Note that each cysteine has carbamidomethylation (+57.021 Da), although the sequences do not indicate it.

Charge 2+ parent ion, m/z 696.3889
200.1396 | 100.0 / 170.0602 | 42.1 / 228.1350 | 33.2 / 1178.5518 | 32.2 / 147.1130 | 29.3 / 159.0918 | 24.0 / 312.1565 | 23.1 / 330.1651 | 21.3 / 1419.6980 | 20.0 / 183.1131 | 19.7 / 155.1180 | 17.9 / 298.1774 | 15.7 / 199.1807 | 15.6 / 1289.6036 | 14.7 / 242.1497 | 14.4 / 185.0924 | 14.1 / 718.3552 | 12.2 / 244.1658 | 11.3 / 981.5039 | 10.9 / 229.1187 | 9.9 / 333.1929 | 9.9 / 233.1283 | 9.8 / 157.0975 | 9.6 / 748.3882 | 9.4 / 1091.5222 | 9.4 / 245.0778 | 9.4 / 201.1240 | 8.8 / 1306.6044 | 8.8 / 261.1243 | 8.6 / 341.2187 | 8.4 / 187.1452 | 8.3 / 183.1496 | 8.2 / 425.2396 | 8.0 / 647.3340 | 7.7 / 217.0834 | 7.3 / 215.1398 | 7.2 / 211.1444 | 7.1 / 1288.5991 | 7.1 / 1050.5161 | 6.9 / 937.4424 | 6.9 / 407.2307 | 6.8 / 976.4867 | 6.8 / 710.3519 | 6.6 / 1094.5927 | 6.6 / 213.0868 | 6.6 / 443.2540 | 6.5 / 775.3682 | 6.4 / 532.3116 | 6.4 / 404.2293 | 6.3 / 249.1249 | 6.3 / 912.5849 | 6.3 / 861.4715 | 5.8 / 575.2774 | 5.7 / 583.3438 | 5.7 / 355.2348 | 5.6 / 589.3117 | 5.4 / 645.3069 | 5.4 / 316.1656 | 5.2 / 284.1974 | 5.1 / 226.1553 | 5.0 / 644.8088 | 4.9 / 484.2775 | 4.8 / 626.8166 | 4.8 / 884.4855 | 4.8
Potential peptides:
- SPLLGFQELYPK	0.90
Calculated mass: 1390.7497 Da
Error: +9.8 ppm
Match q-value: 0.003
Residues whose order the peaks leave open: S1-P2, G5-L9
Ion assignments: 147.1130 (y1+), 298.1774 (b3+), 185.0924 (b2+), 244.1658 (y2+), 981.5039 (y8+), 157.0975 (a2+), 407.2307 (y3+), 1094.5927 (y9+), 226.1553 (y2-H2O+)
Apparently also in the isolation window: NIIDTILQSDDITDEQKK (3+, m/z 697.03): 228.1350 (b2+), 341.2187 (b3+), 532.3116 (y4+), 647.3340 (y5+), 748.3882 (y6+), 861.4715 (y7+), 1091.5222 (y9+), 1178.5518 (y10+), 1419.6980 (y12+)

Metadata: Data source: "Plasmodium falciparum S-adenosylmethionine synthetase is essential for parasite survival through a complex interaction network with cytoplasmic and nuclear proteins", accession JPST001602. Enzymatic digestion was performed using trypsin. MS2 fragmentation method: HCD.